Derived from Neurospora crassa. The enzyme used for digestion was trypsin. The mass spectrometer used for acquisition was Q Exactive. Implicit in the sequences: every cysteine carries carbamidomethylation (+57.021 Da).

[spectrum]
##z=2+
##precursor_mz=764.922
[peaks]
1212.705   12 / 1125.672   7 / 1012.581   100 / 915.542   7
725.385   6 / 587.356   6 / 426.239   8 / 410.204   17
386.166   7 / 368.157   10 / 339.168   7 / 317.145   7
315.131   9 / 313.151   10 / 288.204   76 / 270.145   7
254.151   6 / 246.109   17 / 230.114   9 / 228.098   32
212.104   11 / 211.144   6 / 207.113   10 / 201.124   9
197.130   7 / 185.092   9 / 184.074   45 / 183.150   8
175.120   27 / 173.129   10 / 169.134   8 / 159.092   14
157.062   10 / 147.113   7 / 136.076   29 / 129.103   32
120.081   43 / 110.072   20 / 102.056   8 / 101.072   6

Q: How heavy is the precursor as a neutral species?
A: 1527.829 Da, obtained as 2 × (m/z − 1.00728).

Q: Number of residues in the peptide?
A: The peptide is 15 residues long.

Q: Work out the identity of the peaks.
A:
y1	175.120
y2	288.204
y5	587.356
y8	915.542
y9	1012.581
y10	1125.672
y11	1212.705
b3	246.109
b4	317.145
b2-H2O	157.062
b3-H2O	228.098
b5-H2O	386.166
int SL-CO	173.129
int LP-CO	183.150
int PS	185.092
int SL	201.124
int LP	211.144
int SAA-H2O	212.104
int SAA	230.114
int PSQ	313.151
int LPSQ	426.239
immonium Q	101.072

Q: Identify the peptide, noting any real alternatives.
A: SSAASLPSQILADIR (confidence 99%)

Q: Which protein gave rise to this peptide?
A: FF domain-containing protein (NCU17058, V5ILU6), residues 478 to 492.

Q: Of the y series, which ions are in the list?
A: y1, y2, y5, y8, y9, y10 and y11.

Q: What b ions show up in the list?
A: b3 and b4.